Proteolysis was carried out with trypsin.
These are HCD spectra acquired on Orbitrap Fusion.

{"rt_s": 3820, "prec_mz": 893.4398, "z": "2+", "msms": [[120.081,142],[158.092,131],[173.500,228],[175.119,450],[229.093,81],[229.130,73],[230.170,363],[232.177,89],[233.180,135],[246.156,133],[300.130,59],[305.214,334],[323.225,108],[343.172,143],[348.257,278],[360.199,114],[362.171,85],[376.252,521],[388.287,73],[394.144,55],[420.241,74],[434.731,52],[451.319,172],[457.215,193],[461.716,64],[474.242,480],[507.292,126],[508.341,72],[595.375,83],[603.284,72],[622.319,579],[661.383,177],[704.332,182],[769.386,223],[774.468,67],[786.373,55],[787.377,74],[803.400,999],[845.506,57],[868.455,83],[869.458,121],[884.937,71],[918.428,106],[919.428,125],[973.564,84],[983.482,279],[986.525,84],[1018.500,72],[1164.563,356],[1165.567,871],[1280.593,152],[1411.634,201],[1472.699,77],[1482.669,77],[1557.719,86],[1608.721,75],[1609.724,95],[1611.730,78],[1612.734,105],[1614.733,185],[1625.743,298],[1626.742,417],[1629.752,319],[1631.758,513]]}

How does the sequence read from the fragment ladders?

The uncharged mass of the precursor at m/z 893.4398 (2+) is 1784.865 Da.

From the C-terminus, the y series, with water plus one proton (19.018) as its origin:
y1 175.119: +156.101 = R
y2 246.156: +71.037 = A
y3 360.199: +114.043 = N
y4 474.242: +114.043 = N
y5 603.284: +129.042 = E
y6 704.332: +101.048 = T
y7 803.400: +99.068 = V
y8 918.428: +115.028 = D
y10 1164.563: +246.135 = perhaps F + V (order unknown)
How far from the last y ion to MH+? 621.31 = perhaps M + W, after taking off the terminal +304.21 (order unknown)

b ladder as read from the N-terminus, with a proton (1.007) as the base:
b1 376.252: +375.245 = A with the terminal +304.21
b2 507.292: +131.040 = M
b3 622.319: +115.027 = D
b4 769.386: +147.067 = F
b5 868.455: +99.069 = V
b6 983.482: +115.027 = D

Matched to [+304.2071]-AMDFVDVTENNAR, 1784.869 Da calc.

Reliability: 0.99
Fragment ions: 175.119 y1+, 246.156 y2+, 360.199 y3+, 474.242 y4+, 603.284 y5+, 704.332 y6+, 803.400 y7+, 918.428 y8+, 1164.563 y10+, 376.252 b1+, 507.292 b2+, 622.319 b3+, 769.386 b4+, 868.455 b5+, 983.482 b6+, 158.092 y1-NH3+, 229.130 y2-NH3+, 343.172 y3-NH3+, 457.215 y4-NH3+, 786.373 y7-NH3+, 348.257 a1+, 229.093 internal NN, 300.130 internal NNA, 362.171 internal DFV, 394.144 internal MDF, 120.081 imm(F), 305.214 cleaved tag